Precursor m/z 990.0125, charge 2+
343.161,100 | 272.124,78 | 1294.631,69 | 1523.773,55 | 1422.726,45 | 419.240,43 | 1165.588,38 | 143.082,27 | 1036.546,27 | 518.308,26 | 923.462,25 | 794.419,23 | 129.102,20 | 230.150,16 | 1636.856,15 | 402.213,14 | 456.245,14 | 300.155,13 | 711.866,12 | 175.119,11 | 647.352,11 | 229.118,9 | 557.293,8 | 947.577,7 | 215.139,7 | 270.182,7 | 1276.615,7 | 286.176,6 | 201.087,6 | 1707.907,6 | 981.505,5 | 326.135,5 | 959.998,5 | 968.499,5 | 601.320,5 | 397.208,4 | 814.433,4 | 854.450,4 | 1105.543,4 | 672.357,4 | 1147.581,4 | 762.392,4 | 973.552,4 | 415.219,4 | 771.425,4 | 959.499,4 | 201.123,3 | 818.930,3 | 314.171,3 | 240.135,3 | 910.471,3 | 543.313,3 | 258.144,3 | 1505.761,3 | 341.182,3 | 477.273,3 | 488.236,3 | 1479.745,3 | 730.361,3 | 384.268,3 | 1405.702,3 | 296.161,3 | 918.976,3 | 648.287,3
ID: [Carbamyl]-VEALTKEELEFEVPFR [99%]
Mods: carbamylation on the N-terminus
Molecular formula: C90H139N21O29
Bonds covered: 14 of 15
Protein match: FACT complex subunit SPT16 (SUPT16H, Q9Y5B9)
Location: 787-802
Taxon: Homo sapiens
Stretches of unproven order: P14-F15
What each peak is: 175.119 (y1) | 419.240 (y3) | 518.308 (y4) | 647.352 (y5) | 794.419 (y6) | 923.462 (y7) | 1036.546 (y8) | 1165.588 (y9) | 1294.631 (y10) | 1422.726 (y11) | 711.866 (y11++) | 1523.773 (y12) | 762.392 (y12++) | 1636.856 (y13) | 818.930 (y13++) | 1707.907 (y14) | 854.450 (y14++) | 918.976 (y15++) | 143.082 (b1) | 272.124 (b2) | 343.161 (b3) | 456.245 (b4) | 557.293 (b5) | 814.433 (b7) | 402.213 (y3-NH3) | 1147.581 (y9-H2O) | 1276.615 (y10-H2O) | 1405.702 (y11-NH3) | 1505.761 (y12-H2O) | 981.505 (precursor-NH3++) | 201.087 (internal EA) | 201.123 (internal EV-CO) | 215.139 (internal LT) | 229.118 (internal EV) | 230.150 (internal TK) | 240.135 (internal KE-H2O) | 258.144 (internal KE) | 286.176 (internal ALT) | 296.161 (internal EAL-H2O) | 314.171 (internal EAL) | 415.219 (internal EALT) | 488.236 (internal TKEE)

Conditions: Sampled organism(s): Homo sapiens. Experimental condition: clinical group: histologically normal; time: adult; material: CD4+ T cells; extract: basic reversed-phase peptide fractionation; method: basic reversed-phase fractionation, LTQ Orbitrap Elite; fraction: 10. Cleaved with trypsin. Ion dissociation was performed by HCD.